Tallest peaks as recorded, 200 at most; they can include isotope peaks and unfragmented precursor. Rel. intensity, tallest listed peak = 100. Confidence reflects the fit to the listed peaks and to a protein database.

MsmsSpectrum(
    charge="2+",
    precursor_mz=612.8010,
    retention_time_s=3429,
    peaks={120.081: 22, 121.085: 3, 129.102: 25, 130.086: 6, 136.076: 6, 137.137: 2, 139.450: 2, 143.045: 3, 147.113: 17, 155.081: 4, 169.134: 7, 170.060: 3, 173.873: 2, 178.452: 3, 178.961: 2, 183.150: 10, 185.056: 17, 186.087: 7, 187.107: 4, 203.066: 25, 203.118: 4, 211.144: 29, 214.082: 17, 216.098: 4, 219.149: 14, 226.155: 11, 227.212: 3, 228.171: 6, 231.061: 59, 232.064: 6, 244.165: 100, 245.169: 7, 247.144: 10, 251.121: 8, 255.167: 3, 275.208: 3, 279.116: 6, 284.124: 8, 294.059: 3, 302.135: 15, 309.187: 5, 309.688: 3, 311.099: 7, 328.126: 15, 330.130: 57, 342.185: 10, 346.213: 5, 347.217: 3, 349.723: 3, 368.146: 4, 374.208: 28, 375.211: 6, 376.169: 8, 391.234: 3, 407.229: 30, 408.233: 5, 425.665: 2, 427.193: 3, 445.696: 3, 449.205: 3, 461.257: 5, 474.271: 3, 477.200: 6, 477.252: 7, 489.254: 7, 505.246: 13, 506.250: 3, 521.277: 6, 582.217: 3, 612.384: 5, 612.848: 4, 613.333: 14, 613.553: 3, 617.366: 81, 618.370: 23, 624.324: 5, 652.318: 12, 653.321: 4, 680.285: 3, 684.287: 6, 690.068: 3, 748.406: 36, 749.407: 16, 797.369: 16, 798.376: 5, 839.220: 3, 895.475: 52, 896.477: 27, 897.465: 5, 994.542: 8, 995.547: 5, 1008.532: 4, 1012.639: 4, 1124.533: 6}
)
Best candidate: DDVFMPLYPK, 99%
PTMs: none
Chemical formula: C58H85N11O16S
Error: -1.8 ppm
Bond coverage: 7 of 9
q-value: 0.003
Neutral mass: 1223.587 Da
Specificity: one end was not made by the enzyme
Ions assigned:
120.081,immonium F
121.085,immonium F M+1
129.102,y1-H2O+
130.086,y1-NH3+
136.076,immonium Y
147.113,y1+
183.150,PL-CO internal
203.066,a2+
211.144,PL internal
219.149,VF-CO internal
226.155,y2-H2O+
231.061,b2+
232.064,b2+ M+1
244.165,y2+
245.169,y2+ M+1
247.144,VF internal
251.121,FM-CO internal
279.116,FM internal
302.135,a3+
309.187,y5++
309.688,y5++ M+1
330.130,b3+
342.185,MPL internal
374.208,PLY internal
375.211,PLY internal M+1
376.169,FMP internal
407.229,y3+
408.233,y3+ M+1
449.205,a4+
477.200,b4+
489.254,FMPL internal
505.246,MPLY internal
506.250,MPLY internal M+1
617.366,y5+
618.370,y5+ M+1
748.406,y6+
749.407,y6+ M+1
895.475,y7+
896.477,y7+ M+1
994.542,y8+
995.547,y8+ M+1

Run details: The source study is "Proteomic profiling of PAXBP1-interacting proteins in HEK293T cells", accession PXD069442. The sample was sourced from Homo sapiens. Sample conditions: strain: HEK293T; material: cells; extract: in-gel tryptic digest of gel slices. Digestion of the proteins employed trypsin. Instrument: Orbitrap Fusion, HCD.